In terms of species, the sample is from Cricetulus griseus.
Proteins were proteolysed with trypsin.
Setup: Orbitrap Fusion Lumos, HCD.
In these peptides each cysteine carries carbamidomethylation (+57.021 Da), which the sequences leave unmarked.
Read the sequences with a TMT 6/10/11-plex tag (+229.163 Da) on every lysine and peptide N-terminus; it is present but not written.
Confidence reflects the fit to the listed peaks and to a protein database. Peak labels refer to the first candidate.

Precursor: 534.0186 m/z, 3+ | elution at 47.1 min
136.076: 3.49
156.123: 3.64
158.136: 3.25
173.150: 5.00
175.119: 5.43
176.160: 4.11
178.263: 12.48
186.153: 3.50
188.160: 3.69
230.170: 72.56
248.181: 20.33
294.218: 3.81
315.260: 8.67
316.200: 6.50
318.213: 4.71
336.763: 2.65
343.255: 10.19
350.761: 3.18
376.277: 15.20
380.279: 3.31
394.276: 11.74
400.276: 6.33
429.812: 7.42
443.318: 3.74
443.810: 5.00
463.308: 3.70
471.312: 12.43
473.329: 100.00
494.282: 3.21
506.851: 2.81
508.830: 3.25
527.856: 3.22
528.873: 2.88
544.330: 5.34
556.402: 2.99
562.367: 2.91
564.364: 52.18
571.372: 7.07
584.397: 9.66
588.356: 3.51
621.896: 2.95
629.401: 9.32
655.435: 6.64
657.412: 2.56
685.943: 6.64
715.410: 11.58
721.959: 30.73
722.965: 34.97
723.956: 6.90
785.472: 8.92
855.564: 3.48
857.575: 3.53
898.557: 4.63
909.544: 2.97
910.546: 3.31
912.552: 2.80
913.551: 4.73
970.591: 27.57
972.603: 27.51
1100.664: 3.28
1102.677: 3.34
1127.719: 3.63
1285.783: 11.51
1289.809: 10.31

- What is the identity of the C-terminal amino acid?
  K, lysine.

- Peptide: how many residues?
  9 residues in total.

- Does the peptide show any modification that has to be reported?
  No reportable modification.

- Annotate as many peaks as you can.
  376.28 y1; 473.33 y2; 588.36 y3; 508.83 y5^2; 629.40 y8^2; 343.26 b1; 400.28 b2; 471.31 b3; 584.40 b4; 655.44 b5; 506.85 b6^2; 1127.72 b7; 564.36 b7^2; 315.26 a1; 443.32 a3; 556.40 a4; 544.33 int(AKD); 657.41 int(IAKD); 230.17 intact tag

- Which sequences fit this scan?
  LGAIAKDPK (prob. 99%)